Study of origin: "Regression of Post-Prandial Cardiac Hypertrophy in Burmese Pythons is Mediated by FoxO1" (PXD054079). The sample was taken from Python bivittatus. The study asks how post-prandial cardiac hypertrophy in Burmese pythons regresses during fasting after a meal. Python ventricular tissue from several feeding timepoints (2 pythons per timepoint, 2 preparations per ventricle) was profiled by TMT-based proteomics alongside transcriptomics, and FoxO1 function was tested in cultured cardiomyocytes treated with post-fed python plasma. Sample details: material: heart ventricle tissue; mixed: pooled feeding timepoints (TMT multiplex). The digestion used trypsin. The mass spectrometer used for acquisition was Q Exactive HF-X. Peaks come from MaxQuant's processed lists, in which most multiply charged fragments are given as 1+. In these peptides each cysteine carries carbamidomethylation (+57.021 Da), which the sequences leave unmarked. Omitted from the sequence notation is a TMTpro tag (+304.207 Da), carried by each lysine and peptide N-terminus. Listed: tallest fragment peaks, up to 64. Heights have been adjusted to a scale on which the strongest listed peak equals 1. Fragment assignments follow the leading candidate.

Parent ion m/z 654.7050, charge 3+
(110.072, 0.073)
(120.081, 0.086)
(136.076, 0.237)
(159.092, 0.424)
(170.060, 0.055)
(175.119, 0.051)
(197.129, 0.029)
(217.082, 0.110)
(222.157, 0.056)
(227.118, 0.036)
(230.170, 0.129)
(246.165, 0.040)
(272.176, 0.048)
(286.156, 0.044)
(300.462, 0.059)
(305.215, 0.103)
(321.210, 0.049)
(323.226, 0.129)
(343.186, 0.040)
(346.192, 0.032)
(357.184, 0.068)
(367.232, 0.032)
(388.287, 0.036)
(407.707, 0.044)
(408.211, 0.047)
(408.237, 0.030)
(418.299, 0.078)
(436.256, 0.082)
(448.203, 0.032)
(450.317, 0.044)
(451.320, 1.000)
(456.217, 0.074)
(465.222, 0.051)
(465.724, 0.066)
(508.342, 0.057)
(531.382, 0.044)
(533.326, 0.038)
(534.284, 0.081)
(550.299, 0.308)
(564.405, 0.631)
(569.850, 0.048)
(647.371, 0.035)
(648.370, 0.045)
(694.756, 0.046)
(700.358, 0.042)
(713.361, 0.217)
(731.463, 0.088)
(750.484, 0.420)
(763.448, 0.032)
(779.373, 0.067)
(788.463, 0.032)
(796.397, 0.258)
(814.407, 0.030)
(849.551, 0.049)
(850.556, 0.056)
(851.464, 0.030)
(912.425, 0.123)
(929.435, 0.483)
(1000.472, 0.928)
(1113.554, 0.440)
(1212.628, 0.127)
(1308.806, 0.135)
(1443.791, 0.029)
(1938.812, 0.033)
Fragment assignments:
- y1, 451.320
- y2, 564.405
- y3, 750.484
- y4, 849.551
- b1, 436.256
- b2, 550.299
- b3, 713.361
- b4, 814.407
- b5, 929.435
- b6, 1000.472
- b7, 1113.554
- b8, 1212.628
- y3-NH3^2+, 367.232
- b4-H2O, 796.397
- internal TD, 217.082
- internal VW, 286.156
- Y immonium, 136.076
- W immonium, 159.092
- tag ion, 305.215
Proposed peptide: MNYTDALVWLK, probability 99%
Mods: only the fixed ones
Elemental formula: C79[13C]14H146N16[15N]4O23S
Cleavages seen: 10 of 10
Source protein: Asparagine--tRNA ligase, cytoplasmic (NARS, A0A9F5MVM7)
Location: 435-445
Organism: Python bivittatus
Precursor neutral mass: 1961.093 Da
Order not fixed by the main ion series: none